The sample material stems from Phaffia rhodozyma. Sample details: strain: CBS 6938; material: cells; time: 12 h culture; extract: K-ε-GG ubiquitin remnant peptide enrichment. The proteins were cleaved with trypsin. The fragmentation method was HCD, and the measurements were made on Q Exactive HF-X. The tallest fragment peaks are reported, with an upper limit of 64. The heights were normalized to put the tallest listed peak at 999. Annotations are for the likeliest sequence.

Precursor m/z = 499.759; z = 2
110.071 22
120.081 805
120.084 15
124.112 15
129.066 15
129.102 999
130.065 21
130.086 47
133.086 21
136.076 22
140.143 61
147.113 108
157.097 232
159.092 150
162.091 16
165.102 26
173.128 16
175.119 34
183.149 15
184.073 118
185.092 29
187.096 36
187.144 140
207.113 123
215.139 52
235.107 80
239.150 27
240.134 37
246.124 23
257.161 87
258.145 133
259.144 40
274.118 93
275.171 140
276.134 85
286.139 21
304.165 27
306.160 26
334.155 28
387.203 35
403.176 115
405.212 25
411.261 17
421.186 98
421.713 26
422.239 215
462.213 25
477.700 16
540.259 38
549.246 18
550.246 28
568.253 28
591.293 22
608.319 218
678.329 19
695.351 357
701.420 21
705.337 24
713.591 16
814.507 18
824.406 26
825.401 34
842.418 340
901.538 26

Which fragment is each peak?
147.113 (y1 +K), 275.171 (y2 +Q), 422.239 (y3 +F), 608.319 (y4 +W), 695.351 (y5 +S), 842.418 (y6 +F), 421.713 (y6++), 157.097 (b2 +GV), 304.165 (b3 +F), 130.086 (y1-NH3), 257.161 (y2-H2O), 258.145 (y2-NH3), 405.212 (y3-NH3), 591.293 (y4-NH3), 678.329 (y5-NH3), 824.406 (y6-H2O), 129.102 (a2), 207.113 (int FS-CO), 235.107 (int FS), 246.124 (int SW-CO), 274.118 (int SW), 276.134 (int FQ), 306.160 (int WF-CO), 334.155 (int WF), 403.176 (int FSW-H2O), 421.186 (int FSW), 462.213 (int WFQ), 549.246 (int SWFQ), 568.253 (int FSWF), 120.081 (immonium F), 159.092 (immonium W)

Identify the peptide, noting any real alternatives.
GVFSWFQK
Confidence: 0.99

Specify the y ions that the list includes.
y1, y2, y3, y4, y5 and y6.

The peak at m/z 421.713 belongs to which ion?
m/z 421.713, ion y6++, the last 6 residues (FSWFQK), charge 2+.